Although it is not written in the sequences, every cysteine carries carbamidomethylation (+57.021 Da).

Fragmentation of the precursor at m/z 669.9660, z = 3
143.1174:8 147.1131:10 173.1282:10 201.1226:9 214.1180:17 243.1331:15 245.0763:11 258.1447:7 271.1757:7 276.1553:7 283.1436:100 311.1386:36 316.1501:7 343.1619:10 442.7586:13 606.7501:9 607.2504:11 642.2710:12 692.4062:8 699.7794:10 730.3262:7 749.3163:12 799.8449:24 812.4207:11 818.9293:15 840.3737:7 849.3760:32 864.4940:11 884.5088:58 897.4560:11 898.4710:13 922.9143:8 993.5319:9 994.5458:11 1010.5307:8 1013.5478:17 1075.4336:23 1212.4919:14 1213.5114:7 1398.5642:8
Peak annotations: 147.1131 [y1 +K], 276.1553 [y2 +E], 730.3262 [y5 +CFF], 1075.4336 [y8 +SEE], 1212.4919 [y9 +H], 606.7501 [y9^2], 642.2710 [y10^2 +A], 1398.5642 [y11 +D], 699.7794 [y11^2], 749.3163 [y12^2 +V], 799.8449 [y13^2 +T], 849.3760 [y14^2 +V], 922.9143 [y15^2 +F], 311.1386 [b2 +YF], 258.1447 [y2-H2O], 840.3737 [y14-H2O^2], 283.1436 [a2], 173.1282 [internal VT-CO], 201.1226 [internal VT], 316.1501 [internal TVD], 607.2504 [y9^2 13C]
Sequence: YFVTVDAHSEECFFEK
Match confidence: 0.99
Theoretical neutral mass: 2006.8720 Da; Precursor error: +2.1 ppm; Bond coverage: 11 of 15; Observed mass: 2006.876 Da; Cleavage: one end was not made by the enzyme

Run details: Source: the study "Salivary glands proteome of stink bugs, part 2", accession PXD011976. This sample is of Nezara viridula origin. Experimental condition: material: salivary glands; sex and stage: mature female; extract: soluble protein extract, trypsin digest. Proteolytic enzyme: trypsin. Acquisition instrument: Q Exactive Plus.